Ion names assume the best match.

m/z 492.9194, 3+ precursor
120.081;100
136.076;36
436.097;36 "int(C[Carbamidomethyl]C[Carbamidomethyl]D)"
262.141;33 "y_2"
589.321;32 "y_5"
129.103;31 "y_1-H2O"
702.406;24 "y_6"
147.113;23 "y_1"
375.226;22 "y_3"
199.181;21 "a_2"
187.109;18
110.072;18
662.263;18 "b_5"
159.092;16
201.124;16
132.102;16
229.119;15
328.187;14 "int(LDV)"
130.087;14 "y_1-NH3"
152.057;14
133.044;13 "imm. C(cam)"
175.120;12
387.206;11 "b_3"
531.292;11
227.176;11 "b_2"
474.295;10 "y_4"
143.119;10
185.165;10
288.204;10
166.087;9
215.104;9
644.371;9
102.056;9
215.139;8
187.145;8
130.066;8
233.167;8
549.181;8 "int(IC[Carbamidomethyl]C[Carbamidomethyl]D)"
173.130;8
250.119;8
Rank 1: LIC[Carbamidomethyl]C[Carbamidomethyl]DILDVLDK - near certain, 99%
Theoretical neutral mass: 1475.7364 Da
Error: -0.0 ppm
Intensity explained: 45%
Bond coverage: 9 of 11
Source protein: 14-3-3 protein epsilon (Ywhae, P62259)
Species: Mus musculus
Neutral mass: 1475.736 Da
Order taken from the database: C4-D5

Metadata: Organism of origin: Mus musculus. Sample conditions: strain: NOD; material: pancreatic islets. Proteins were cut into peptides with trypsin. Spectra were acquired on timsTOF. Peaks come from MaxQuant's processed lists, in which most multiply charged fragments are given as 1+.